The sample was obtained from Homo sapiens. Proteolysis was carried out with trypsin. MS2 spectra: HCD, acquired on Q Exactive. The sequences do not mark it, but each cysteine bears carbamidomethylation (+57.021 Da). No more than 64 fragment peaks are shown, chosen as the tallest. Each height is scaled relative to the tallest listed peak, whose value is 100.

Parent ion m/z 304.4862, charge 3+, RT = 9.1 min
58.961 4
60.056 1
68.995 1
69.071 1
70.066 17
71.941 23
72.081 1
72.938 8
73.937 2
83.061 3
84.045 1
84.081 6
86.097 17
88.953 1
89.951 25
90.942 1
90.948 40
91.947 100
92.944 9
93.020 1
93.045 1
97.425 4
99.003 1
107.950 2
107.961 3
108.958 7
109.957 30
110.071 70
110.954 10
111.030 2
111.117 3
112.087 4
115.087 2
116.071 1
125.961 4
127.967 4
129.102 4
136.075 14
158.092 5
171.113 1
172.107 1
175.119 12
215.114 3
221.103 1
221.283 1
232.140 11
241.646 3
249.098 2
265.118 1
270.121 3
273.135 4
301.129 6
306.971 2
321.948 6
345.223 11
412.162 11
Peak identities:
84.045	Imm-E-H2O
86.097	Imm-L/I
110.071	Imm-H
112.087	Imm-R-NH3
136.075	Imm-Y
158.092	y1-NH3
175.119	y1
215.114	y2-NH3
232.140	y2
241.646	y4^2
273.135	a2
301.129	b2
345.223	y3
412.162	b3-H2O
Proposed peptide: HYEHLGR
Match confidence: 0.98
Elemental formula: C40H58N14O11
Monoisotopic mass: 910.4409 Da
Mass error: -4.6 ppm
Intensity explained: 33%
Bonds covered: 5 of 6
Precursor neutral mass: 910.437 Da